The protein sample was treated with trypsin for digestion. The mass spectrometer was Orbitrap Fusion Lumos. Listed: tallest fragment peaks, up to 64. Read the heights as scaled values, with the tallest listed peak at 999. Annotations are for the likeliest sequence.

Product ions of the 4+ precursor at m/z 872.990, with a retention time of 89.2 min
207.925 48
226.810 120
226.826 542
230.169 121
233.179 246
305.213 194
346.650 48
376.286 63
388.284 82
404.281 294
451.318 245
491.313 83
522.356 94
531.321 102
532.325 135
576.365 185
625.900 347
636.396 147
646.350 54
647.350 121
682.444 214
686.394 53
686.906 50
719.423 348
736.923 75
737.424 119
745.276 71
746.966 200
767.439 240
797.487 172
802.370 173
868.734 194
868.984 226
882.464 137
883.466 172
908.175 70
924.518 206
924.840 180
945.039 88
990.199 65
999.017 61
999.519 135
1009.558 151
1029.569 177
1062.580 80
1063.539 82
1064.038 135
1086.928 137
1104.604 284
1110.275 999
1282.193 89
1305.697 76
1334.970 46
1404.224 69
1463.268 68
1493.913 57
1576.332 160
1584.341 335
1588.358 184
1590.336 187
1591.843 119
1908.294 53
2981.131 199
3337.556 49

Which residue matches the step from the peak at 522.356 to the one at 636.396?
The two peaks differ by 114.040; this matches asparagine (N), residue mass 114.043.

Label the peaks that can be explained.
305.213: whole tag, 376.286: a1, 404.281: b1, 451.318: y1, 491.313: b2, 522.356: y2, 576.365: b5++, 625.900: b6++, 636.396: y3, 682.444: b7++, 686.394: y7++, 719.423: b4, 736.923: y8++, 737.424: y8++ iso1, 746.966: b8++, 767.439: y4, 797.487: b9++, 868.734: p-NH3++++, 868.984: p-NH3++++ iso1, 882.464: y5, 908.175: b16+++, 999.017: y12++, 999.519: y12++ iso1, 1063.539: y13++, 1064.038: y13++ iso1

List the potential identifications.
(+304.21)-VSLDK(+304.21)VIETMYETGK(+304.21)DMNAK(+304.21)
Estimated probability: 0.99

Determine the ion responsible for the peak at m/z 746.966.
The signal at m/z 746.966 corresponds to b8++, namely the first 8 residues (VSLDKVIE), charge 2+.

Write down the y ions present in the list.
y1, y2, y3, y4, y5, y7, y8, y12 and y13.

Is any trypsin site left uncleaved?
Yes, 2: after K5 and K15.

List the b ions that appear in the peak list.
b1, b2, b4, b5, b6, b7, b8, b9 and b16.